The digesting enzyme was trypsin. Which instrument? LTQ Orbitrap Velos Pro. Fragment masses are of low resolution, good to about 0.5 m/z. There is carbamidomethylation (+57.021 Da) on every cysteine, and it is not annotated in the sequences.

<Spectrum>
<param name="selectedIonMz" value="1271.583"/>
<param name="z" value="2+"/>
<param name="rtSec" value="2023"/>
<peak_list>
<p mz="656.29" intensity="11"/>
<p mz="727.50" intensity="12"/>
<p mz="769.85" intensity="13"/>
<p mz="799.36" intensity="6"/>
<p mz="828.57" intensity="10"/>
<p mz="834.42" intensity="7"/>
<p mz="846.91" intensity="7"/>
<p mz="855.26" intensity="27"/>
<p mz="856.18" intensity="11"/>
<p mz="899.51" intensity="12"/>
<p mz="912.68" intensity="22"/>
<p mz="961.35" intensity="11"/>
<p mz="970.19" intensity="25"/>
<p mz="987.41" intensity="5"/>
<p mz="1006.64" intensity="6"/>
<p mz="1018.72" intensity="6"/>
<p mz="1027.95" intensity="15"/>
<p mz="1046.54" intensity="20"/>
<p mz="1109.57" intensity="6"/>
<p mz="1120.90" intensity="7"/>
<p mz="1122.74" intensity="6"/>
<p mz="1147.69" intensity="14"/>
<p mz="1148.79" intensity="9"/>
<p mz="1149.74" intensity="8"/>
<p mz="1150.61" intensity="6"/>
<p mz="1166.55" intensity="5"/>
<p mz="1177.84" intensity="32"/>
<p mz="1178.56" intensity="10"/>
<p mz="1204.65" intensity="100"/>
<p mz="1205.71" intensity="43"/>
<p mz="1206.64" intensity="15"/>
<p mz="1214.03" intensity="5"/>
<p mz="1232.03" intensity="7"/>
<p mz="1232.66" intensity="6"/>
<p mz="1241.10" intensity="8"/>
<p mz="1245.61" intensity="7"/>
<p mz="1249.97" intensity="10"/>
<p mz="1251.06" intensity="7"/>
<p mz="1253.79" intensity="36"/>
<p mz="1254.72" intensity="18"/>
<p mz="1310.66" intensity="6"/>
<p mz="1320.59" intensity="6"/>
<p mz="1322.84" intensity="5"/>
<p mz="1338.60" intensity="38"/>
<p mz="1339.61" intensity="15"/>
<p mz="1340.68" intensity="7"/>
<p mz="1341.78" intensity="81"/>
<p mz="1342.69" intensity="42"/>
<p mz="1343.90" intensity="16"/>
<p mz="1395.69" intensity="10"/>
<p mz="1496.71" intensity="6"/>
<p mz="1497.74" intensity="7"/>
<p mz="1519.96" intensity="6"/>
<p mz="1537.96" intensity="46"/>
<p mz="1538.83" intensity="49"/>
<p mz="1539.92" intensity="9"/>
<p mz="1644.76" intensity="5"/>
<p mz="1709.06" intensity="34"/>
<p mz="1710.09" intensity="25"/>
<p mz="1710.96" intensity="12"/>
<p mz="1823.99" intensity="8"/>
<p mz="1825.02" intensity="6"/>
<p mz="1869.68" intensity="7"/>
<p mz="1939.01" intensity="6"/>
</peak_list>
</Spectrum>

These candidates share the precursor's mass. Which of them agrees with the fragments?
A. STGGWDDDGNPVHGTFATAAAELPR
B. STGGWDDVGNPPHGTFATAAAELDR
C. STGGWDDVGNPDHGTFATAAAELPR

A, which is STGGWDDDGNPVHGTFATAAAELPR. Series b and y, matched ions: 23 for A, 12 for B and 20 for C.

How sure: 99%
Assigned peaks: 1204.65 (y12), 1341.78 (y13), 1538.83 (y15 M+1), 1537.96 (y15), 1205.71 (y12 M+1), 1342.69 (y13 M+1), 1338.60 (b13), 1709.06 (y17), 1177.84 (y23++), 855.26 (y17++), 970.19 (y19++), 1710.09 (y17 M+1), 912.68 (y18++), 1046.54 (y10), 1339.61 (b13 M+1), 1027.95 (y20++), 1147.69 (y11), 769.85 (y15++), 727.50 (y7), 899.51 (y9), 656.29 (y6), 1395.69 (b14), 828.57 (y8), 1148.79 (y11 M+1), 1823.99 (y18), 834.42 (b8), 1120.90 (y21++), 1496.71 (b15), 1320.59 (b13-H2O), 1519.96 (y15-H2O), 1310.66 (a13), 1825.02 (y18 M+1), 1018.72 (y20-H2O++), 1939.01 (y19), 987.41 (b10-H2O)